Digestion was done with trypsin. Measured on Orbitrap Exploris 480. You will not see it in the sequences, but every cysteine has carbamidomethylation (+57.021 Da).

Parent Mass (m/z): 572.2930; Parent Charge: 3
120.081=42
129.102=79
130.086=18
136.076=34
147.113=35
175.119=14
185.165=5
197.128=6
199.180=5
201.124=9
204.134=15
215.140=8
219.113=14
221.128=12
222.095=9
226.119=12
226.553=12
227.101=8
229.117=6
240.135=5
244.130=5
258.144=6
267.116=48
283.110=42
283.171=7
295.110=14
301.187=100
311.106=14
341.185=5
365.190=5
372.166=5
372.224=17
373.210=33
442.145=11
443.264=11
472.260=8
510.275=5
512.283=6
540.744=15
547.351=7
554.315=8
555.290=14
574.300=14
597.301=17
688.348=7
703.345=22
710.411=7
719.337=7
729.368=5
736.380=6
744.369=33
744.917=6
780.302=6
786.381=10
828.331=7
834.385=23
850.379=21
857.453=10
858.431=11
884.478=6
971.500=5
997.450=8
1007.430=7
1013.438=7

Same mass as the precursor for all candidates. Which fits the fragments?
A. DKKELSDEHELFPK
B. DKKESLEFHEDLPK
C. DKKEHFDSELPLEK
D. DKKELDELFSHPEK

D: DKKELDELFSHPEK. Count of matched b and y ions: 4 for A, 4 for B, 4 for C and 13 for D.

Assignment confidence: 0.99
Fragment annotation: F immonium 120.081, y1-H2O 129.102, y1-NH3 130.086, y1 147.113, b2-H2O 226.119, b2-NH3 227.101, b2 244.130, y2-H2O 258.144, b6²⁺ 365.190, internal-FSH 372.166, b3 372.224, y3 373.210, y4 510.275, y5 597.301, b6 729.368, y12²⁺ 736.380, y6 744.369, y7 857.453, b7 858.431, b8 971.500
Looks chimeric with: M(ox)YMEMAAPGK (2+, m/z 572.74): y2 204.134, y3 301.187, b2 311.106, b3 442.145, y5 443.264, y6 574.300, y7 703.345, y8 834.385, y9 997.450